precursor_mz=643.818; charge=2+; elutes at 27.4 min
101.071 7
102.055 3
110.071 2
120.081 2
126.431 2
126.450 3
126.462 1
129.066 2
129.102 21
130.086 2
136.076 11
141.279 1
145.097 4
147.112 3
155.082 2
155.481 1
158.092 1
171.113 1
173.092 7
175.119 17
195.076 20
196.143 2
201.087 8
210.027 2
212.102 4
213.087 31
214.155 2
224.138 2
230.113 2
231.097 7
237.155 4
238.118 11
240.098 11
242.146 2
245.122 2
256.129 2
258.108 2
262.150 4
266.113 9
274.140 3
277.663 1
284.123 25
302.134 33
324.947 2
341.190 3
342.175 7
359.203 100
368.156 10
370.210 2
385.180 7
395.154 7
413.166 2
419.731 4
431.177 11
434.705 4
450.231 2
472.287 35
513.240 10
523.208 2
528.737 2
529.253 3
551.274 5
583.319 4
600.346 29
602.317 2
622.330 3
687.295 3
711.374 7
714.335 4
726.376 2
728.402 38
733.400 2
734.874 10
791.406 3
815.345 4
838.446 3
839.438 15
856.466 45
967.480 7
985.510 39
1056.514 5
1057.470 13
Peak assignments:
175.119: y1
262.150: y2
359.203: y3
472.287: y4
600.346: y5
728.402: y6
856.466: y7
985.510: y8
231.097: b2
302.134: b3
431.177: b4
687.295: b6
815.345: b7
158.092: y1-NH3
245.122: y2-NH3
341.190: y3-H2O
342.175: y3-NH3
583.319: y5-NH3
711.374: y6-NH3
838.446: y7-H2O
839.438: y7-NH3
419.731: y7-H2O++
213.087: b2-H2O
284.123: b3-H2O
413.166: b4-H2O
102.055: a1
274.140: a3
145.097: internal TA-CO
155.082: internal TA-H2O
173.092: internal TA
201.087: internal AE
230.113: internal EQ-CO
240.098: internal EQ-H2O
258.108: internal EQ
370.210: internal QQL
385.180: internal QQQ
101.071: imm. Q
First choice: [+42.0106]-STAEQQQLPSR
Confidence: very strong, 99%
Modified residues: acetylation on the N-terminus | Formula: C52H87N17O21 | Precursor neutral mass: 1285.621 Da

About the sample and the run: The sample was taken from Sordaria macrospora. Conditions of this sample: strain: R19027 (wild type); genotype: wild type; genome: PRJNA391581; material: mycelium; time: 7 days; medium: BMM liquid medium; method: trypsin digestion, pH 8. The enzyme used for digestion was trypsin.